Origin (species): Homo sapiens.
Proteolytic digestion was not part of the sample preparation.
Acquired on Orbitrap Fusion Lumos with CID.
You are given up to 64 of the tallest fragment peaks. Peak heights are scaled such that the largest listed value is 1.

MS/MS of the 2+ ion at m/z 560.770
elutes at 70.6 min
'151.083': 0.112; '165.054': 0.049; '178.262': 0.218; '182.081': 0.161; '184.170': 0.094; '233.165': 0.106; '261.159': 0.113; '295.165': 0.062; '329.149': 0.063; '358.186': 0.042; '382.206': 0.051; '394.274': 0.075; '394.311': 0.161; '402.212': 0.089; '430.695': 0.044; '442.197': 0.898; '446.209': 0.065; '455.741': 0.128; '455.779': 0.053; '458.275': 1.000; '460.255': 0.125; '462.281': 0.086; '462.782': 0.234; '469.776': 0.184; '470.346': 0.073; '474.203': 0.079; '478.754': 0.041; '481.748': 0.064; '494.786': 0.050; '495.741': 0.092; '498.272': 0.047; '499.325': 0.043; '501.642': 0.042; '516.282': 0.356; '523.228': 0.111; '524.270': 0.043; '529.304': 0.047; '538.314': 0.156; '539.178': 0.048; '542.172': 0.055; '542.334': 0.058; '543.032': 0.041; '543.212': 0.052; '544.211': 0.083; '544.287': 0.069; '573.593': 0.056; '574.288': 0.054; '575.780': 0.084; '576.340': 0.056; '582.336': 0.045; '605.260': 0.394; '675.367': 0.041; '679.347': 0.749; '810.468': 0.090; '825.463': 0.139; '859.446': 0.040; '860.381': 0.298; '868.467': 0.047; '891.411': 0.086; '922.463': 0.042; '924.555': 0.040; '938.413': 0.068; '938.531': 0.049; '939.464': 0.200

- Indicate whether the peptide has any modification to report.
  No modification to report.

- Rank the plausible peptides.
  FIPSAYPYY
Certainty: 99%
Competing matches: n/a

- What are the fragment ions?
  182.081 y1; 233.165 a2; 261.159 b2; 442.197 y3; 498.272 b5-H2O; 516.282 b5; 605.260 y4; 679.347 b6; 860.381 y7; 939.464 b8

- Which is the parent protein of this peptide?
  Dolichyl-diphosphooligosaccharide--protein glycosyltransferase 48 kDa subunit (DDOST, P39656), residues 421 to 429.